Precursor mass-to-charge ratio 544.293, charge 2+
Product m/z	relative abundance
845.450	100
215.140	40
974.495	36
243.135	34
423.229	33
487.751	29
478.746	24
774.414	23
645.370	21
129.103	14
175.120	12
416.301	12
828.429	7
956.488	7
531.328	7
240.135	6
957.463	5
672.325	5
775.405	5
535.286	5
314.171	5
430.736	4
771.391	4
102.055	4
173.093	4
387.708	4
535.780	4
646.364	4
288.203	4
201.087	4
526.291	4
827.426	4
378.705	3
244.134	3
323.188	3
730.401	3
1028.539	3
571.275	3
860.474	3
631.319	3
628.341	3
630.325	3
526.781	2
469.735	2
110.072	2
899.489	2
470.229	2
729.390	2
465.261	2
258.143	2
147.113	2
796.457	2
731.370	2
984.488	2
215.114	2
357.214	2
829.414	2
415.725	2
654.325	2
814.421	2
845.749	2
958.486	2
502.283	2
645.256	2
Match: IEAENDKLR
Reliability: confident, 99%
Alternatives: nothing close
Modifications: none
Formula: C45H78N14O17
Calculated monoisotopic mass: 1086.5669 Da
Explained intensity: 79%
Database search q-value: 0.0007
Observed mass: 1086.571 Da
Order taken from the database: none
Ion assignments: 102.055 is immonium E; 173.093 is internal-EA-CO; 175.120 is y1; 201.087 is internal-EA; 215.140 is a2; 243.135 is b2; 288.203 is y2; 314.171 is b3; 323.188 is y5^2+; 357.214 is internal-DKL; 378.705 is y6-H2O^2+; 387.708 is y6^2+; 416.301 is y3; 423.229 is y7^2+; 478.746 is y8-H2O^2+; 487.751 is y8^2+; 531.328 is y4; 535.286 is precursor-H2O^2+; 535.780 is precursor-NH3^2+; 628.341 is y5-NH3; 645.370 is y5; 774.414 is y6; 828.429 is y7-NH3; 845.450 is y7; 956.488 is y8-H2O; 957.463 is y8-NH3; 974.495 is y8

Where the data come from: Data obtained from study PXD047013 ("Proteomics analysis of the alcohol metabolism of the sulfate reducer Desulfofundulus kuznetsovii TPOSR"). The analysed material came from Desulfofundulus sp. TPOSR. Peptides were generated by digestion with trypsin. Instrument used: Orbitrap Exploris 480. Fragmentation used: HCD.